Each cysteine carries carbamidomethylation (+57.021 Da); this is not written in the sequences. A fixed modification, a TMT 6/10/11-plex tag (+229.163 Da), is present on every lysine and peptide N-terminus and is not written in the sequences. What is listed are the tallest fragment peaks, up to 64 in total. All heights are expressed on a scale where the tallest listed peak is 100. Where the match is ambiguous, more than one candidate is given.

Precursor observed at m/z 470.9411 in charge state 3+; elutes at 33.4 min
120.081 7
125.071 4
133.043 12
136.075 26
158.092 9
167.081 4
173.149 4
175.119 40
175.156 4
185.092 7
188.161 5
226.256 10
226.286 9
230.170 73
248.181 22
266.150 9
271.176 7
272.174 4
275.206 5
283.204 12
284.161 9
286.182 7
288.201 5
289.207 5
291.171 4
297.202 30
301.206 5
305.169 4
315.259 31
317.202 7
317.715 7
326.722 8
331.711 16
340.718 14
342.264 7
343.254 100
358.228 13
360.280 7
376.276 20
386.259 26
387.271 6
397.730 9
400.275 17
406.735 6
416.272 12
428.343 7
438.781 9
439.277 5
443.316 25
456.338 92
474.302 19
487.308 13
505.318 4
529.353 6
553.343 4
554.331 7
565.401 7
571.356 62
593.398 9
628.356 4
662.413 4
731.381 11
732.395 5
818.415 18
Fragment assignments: b1 = 343.25, b2 = 456.34, whole tag = 230.17, y5 = 571.36, y1 = 175.12, a1 = 315.26, b3++ = 297.20, y4 = 474.30, y7 = 818.42, b4-H2O++ = 331.71, b4++ = 340.72, immonium C(cam) = 133.04, y6 = 731.38, b3 = 593.40, y1-NH3 = 158.09, PSV internal = 284.16, PSV-H2O internal = 266.15, a3 = 565.40, y5-NH3 = 554.33, PS internal = 185.09, y2-NH3 = 271.18, y5++ = 286.18, a2 = 428.34, y3 = 387.27, y2 = 288.20, PS-H2O internal = 167.08, y5-H2O = 553.34, b4-H2O = 662.41
Candidate: ILHSCPSVLR
Chance of being right: 0.99
Next best: none found
Chemical formula: C59[13C]4H108N17[15N]O16S
Error: -0.1 ppm
Intensity explained: 64%
Bond coverage: 9 of 9
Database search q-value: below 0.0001
Protein: Transcription termination factor 4, mitochondrial (MTERF4, Q7Z6M4)
Taxon: Homo sapiens
Precursor neutral mass: 1409.801 Da
Stretches of unproven order: none

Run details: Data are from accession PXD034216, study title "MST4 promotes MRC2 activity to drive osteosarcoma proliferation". The sample derives from Homo sapiens. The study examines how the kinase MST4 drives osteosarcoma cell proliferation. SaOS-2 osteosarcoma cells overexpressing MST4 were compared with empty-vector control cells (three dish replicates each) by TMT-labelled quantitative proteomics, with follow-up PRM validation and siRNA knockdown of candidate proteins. Sample details: strain: SaOS-2; material: osteosarcoma cells; tmt mix: MST4 overexpression and empty vector control, three replicates each. The digesting enzyme was trypsin. MS/MS on Orbitrap Fusion, fragmentation by HCD.